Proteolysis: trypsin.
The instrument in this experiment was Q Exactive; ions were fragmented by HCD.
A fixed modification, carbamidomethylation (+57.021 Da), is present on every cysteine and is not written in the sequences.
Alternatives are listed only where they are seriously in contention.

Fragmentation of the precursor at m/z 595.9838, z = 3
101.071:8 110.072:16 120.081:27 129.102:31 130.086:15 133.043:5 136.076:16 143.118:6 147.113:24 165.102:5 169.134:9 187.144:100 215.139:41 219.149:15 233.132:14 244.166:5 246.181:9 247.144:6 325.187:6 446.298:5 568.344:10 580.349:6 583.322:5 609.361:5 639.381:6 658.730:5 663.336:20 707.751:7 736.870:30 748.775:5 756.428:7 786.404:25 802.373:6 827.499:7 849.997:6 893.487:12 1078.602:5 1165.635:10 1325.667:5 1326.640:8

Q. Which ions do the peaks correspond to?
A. 147.113 y1 +K | 246.181 y2 +V | 446.298 y4 +SL | 609.361 y5 +Y | 756.428 y6 +F | 893.487 y7 +H | 1078.602 y9 +GK | 1165.635 y10 +S | 583.322 y10²⁺ | 1325.667 y11 +C | 663.336 y11²⁺ | 736.870 y12²⁺ +F | 786.404 y13²⁺ +V | 215.139 b2 +TL | 129.102 y1-H2O | 130.086 y1-NH3 | 187.144 a2 | 219.149 VF-CO internal | 247.144 VF internal | 110.072 H immonium | 120.081 F immonium | 133.043 C(cam) immonium | 136.076 Y immonium

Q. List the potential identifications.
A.
1. TLVFCSGKHFYSLVK [0.99]